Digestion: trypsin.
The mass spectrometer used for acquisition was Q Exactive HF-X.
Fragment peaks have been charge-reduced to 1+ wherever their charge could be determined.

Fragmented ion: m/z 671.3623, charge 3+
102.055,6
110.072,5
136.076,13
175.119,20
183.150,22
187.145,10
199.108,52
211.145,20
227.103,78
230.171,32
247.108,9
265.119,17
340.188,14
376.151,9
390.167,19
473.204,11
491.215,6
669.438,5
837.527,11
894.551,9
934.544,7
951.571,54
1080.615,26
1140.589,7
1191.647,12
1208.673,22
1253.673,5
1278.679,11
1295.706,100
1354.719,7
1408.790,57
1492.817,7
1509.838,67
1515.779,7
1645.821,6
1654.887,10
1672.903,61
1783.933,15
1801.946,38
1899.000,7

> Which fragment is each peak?
y1 +R (175.119); y3 +HK(tmt) (669.438); y5 +PA (837.527); y6 +G (894.551); y7 +G (951.571); y8 +E (1080.615); y9 +Q (1208.673); y10 +S (1295.706); y11 +L (1408.790); y12 +T (1509.838); y13 +Y (1672.903); y14 +E (1801.946); y15 +P (1899.000); b2 +LP (211.145); b3 +E (340.188); y7-NH3 (934.544); y9-NH3 (1191.647); y10-NH3 (1278.679); y12-NH3 (1492.817); y13-H2O (1654.887); y14-H2O (1783.933); a2 (183.150); internal-PE-CO (199.108); internal-PE (227.103); internal-YT-H2O (247.108); internal-YT (265.119); internal-PEY (390.167); internal-PEYT (491.215); Imm-E (102.055); Imm-H (110.072); Imm-Y (136.076); cleaved tag (230.171)

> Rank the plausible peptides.
LPEYTLSQEGGPAHK(tmt)R
Match confidence: very strong, 99%

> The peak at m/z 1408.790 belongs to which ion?
The annotation at m/z 1408.790 is y11, which stands for the last 11 residues (LSQEGGPAHKR), charge 1+.